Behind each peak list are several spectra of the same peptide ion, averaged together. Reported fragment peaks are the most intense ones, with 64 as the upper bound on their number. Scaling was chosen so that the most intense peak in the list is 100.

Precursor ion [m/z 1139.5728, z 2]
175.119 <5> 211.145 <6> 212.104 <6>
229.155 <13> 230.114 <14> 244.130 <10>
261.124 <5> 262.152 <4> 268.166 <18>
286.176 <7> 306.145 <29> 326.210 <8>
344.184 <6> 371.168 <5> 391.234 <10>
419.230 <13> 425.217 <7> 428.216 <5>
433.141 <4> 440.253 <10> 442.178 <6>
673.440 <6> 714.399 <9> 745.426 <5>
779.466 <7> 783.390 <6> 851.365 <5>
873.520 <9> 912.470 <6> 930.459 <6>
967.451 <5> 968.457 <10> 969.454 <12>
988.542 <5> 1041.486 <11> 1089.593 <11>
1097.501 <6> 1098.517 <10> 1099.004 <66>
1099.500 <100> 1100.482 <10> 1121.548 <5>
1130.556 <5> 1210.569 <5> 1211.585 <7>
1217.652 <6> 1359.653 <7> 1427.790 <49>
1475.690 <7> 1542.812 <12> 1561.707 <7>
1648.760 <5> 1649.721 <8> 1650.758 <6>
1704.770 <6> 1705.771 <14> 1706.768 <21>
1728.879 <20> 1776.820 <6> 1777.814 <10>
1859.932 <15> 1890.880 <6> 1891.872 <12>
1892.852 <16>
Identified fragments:
306.145	b_3
391.234	a_4
419.230	b_4
433.141	internal MGED
440.253	internal PLQT
673.440	y_6
714.399	y_13^2
851.365	b_8
873.520	y_8
930.459	y_17^2
988.542	y_9
1089.593	y_10
1130.556	parent-18^2
1217.652	y_11
1427.790	y_13
1542.812	y_14
1728.879	y_16
1859.932	y_17
Call: AAYIMGEDPLQTDAELSAVRK - 0.99
Mods: none | Molecular formula: C98H160N26O34S | Calculated mass: 2277.1311 Da | Share of listed intensity explained: 30% | Bond coverage: 10 of 20 | Source protein: Formate dehydrogenase H (fdhF, P07658) | Location: 397-417 | Taxon: Escherichia coli

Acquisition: This sample is of Escherichia coli origin. Spectra were acquired by HCD fragmentation.